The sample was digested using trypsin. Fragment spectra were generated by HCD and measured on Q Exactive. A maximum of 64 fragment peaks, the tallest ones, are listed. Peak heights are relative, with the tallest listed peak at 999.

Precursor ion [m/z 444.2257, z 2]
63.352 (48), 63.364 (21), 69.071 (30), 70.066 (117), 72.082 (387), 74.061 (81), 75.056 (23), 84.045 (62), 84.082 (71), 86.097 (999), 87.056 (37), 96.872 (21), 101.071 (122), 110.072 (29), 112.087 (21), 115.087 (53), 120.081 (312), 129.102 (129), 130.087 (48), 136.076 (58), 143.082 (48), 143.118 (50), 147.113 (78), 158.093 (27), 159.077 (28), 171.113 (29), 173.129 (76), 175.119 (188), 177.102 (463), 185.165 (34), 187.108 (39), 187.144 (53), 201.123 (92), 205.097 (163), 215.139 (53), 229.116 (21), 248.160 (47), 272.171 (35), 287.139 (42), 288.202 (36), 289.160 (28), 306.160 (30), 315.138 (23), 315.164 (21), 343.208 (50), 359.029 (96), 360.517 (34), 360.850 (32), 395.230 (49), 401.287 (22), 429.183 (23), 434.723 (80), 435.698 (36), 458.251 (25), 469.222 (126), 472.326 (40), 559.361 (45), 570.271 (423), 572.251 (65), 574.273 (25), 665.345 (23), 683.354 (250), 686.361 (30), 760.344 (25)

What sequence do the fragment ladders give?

Taking the precursor at m/z 444.2257 with its charge of 2+, we get a neutral mass of 886.437 Da.

From a start of water plus a proton (19.018), the y ions read from the C-terminal end:
y1 175.119: +156.101 = R
y2 306.160: +131.041 = M
y3 469.222: +163.062 = Y
y4 570.271: +101.049 = T
y5 683.354: +113.083 = L/I
Last y -> MH+ (whole peptide): 204.09 = a mass that would fit F + G

These steps get as far as {204.09}LTYMR, leaving the gaps open. L stands for leucine or isoleucine, which have the same mass.

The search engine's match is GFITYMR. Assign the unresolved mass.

GF weighs 204.090, for the gap of 204.09.
Total: 886.437 Da calculated, 886.437 Da from the precursor.

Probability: 0.99
Peak assignments: 74.06 imm(T), 86.10 imm(L/I), 112.09 imm(R-NH3), 120.08 imm(F), 136.08 imm(Y), 158.09 y1-NH3, 175.12 y1, 177.10 a2, 187.14 internal IT-CO, 205.10 b2, 215.14 internal IT, 306.16 y2, 469.22 y3, 570.27 y4, 665.35 y5-H2O, 683.35 y5